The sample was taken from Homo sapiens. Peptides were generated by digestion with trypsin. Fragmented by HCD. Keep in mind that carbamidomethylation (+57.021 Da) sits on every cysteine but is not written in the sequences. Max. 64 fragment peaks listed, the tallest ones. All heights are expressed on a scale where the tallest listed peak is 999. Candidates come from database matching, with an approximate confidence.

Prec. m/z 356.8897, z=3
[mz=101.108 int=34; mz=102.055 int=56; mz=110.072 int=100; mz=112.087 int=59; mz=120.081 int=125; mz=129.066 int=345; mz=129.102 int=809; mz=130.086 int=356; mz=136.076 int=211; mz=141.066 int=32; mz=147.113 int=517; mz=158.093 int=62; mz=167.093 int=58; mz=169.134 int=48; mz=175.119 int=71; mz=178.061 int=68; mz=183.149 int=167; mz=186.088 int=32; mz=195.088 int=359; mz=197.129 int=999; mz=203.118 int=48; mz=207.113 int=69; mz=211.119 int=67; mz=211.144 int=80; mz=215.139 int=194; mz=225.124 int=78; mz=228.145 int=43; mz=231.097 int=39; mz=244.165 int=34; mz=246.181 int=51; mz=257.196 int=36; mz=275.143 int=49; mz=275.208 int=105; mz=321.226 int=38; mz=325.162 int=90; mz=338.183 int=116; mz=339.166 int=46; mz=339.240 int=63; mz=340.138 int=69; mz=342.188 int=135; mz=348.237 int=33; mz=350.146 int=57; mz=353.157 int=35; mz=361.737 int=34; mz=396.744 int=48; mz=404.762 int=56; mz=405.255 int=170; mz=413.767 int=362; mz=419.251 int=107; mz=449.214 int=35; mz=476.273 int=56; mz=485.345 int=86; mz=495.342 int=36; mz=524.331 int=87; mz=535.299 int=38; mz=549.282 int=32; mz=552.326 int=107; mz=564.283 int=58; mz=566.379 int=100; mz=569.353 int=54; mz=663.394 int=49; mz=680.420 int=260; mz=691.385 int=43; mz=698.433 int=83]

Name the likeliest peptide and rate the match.
EINARPIKK
Probability correct: 99%
Lower-ranked matches: n/a

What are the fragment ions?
[(129.102, "y1-H2O"), (147.113, "y1"), (413.767, "y7²⁺"), (130.086, "y1-NH3"), (215.139, "a2"), (405.255, "y7-NH3²⁺"), (342.188, "int. NAR"), (275.208, "y2"), (485.345, "y4"), (225.124, "b2-H2O"), (339.240, "int. PIK"), (112.087, "immonium R-NH3"), (102.055, "a1"), (339.166, "b3-H2O"), (321.226, "y5²⁺"), (495.342, "int. RPIK"), (257.196, "y2-H2O"), (101.108, "immonium K")]

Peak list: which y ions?
y1, y2, y4, y5 and y7.

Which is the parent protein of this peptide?
pre-rRNA 2'-O-ribose RNA methyltransferase FTSJ3 (FTSJ3, Q8IY81), residues 733 to 741.

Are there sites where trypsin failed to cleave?
1: after K8.